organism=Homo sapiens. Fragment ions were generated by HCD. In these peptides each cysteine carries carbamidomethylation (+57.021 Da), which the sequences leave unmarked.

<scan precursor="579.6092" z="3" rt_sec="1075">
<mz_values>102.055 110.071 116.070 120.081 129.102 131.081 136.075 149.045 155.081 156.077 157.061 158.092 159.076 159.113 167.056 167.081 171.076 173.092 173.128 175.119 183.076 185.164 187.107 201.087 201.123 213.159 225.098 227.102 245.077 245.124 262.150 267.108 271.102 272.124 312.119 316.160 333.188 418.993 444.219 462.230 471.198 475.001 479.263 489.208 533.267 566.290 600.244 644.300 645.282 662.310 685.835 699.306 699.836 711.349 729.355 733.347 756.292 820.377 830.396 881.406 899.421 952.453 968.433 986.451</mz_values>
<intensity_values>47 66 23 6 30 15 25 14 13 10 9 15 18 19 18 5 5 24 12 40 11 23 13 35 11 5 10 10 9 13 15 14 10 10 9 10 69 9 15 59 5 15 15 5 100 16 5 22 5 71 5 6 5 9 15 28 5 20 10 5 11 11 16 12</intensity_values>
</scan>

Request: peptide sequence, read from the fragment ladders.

The neutral mass calculated from the precursor m/z 579.6092 and charge 3+ is 1735.806 Da.

The y-ion series, read from the C-terminus, with a start of 19.018 (water plus a proton):
y1 175.119: +156.101 = R
y2 262.150: +87.031 = S
y3 333.188: +71.038 = A
y4 462.230: +129.042 = E
y5 533.267: +71.037 = A
y6 662.310: +129.043 = E
y7 733.347: +71.037 = A
y8 820.377: +87.030 = S
From the final y ion to the full peptide (MH+): 916.44 = a gap that this step does not resolve

Start at 1.007 (a proton) and follow the b series from the N-terminus:
b2 213.159: +212.152 = a gap that may be L/I + V (this step gives no order)
b4 479.263: +266.104 = a gap that may be E + H (this step gives no order)
b5 566.290: +87.027 = S
b6 729.355: +163.065 = Y
b7 830.396: +101.041 = T

Given the precursor mass, the b ion at 830.396 and the y ion at 820.377 break bonds that are 87.05 apart: S

The steps fix (212.152 Da)(266.104 Da)SYTSSAEAEASR, where a mass stands for residues that they leave open.

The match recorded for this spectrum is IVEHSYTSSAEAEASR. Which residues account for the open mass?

- IV: calculated 212.152, observed 212.152
- EH: calculated 266.102, observed 266.104
Calculated mass 1735.801 Da; observed 1735.806 Da.

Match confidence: 99%
Explained peaks:
| m/z | ion |
|---|---|
| 175.119 | y1 |
| 262.150 | y2 |
| 333.188 | y3 |
| 462.230 | y4 |
| 533.267 | y5 |
| 662.310 | y6 |
| 733.347 | y7 |
| 820.377 | y8 |
| 213.159 | b2 |
| 479.263 | b4 |
| 566.290 | b5 |
| 729.355 | b6 |
| 830.396 | b7 |
| 158.092 | y1-NH3 |
| 245.124 | y2-NH3 |
| 316.160 | y3-NH3 |
| 444.219 | y4-H2O |
| 644.300 | y6-H2O |
| 645.282 | y6-NH3 |
| 711.349 | b6-H2O |
| 899.421 | b8-H2O |
| 986.451 | b9-H2O |
| 185.164 | a2 |
| 131.081 | int(SA-CO) |
| 159.076 | int(SA) |
| 173.092 | int(AE-CO) |
| 183.076 | int(AE-H2O) |
| 201.087 | int(AE) |
| 225.098 | int(HS) |
| 267.108 | int(EH) |
| 272.124 | int(AEA) |
| 489.208 | int(HSYT) |
| 102.055 | Imm-E |
| 110.071 | Imm-H |
| 136.075 | Imm-Y |